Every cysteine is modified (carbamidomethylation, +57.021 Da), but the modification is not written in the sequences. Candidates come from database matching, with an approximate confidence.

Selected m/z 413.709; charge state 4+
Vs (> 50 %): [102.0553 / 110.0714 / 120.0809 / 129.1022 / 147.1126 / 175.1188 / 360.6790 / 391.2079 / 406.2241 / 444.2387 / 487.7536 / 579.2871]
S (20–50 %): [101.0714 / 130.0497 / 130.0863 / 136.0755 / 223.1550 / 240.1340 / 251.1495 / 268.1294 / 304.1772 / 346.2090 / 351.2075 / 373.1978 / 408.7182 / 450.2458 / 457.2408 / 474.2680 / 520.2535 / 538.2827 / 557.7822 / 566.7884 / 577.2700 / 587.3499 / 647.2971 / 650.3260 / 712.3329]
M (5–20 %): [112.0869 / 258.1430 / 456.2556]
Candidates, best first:
* RFSEGTSADREIQR (confident, 99%)
Elemental formula: C67H110N24O25; Cleavages seen: 9 of 13; From protein: 26S proteasome regulatory subunit 10B (PSMC6, P62333); Precursor neutral mass: 1650.807 Da; Stretches of unproven order: R1-F2, R10-Q13
Fragment assignments:
ion	m/z
imm E	102.0553
y8^2+	487.7536
y7^2+	444.2387
y1	175.1188
imm F	120.0809
b3	391.2079
b2	304.1772
y10-H2O^2+	557.7822
b4	520.2535
y5^2+	351.2075
y10^2+	566.7884
b5	577.2700
y6^2+	408.7182
imm Q	101.0714
b3-H2O	373.1978
y9^2+	538.2827
imm R-NH3	112.0869
Likely interfering peptide: HIAQEAIQAQK (3+), giving y1 147.1126, b2 251.1495, y3 346.2090, b4 450.2458, y4 474.2680, b5 579.2871, y5 587.3499, b6 650.3260

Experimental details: The material is from Homo sapiens. Conditions of this sample: material: ejaculated spermatozoa. Proteolytic enzyme: trypsin. How were the ions fragmented? By HCD.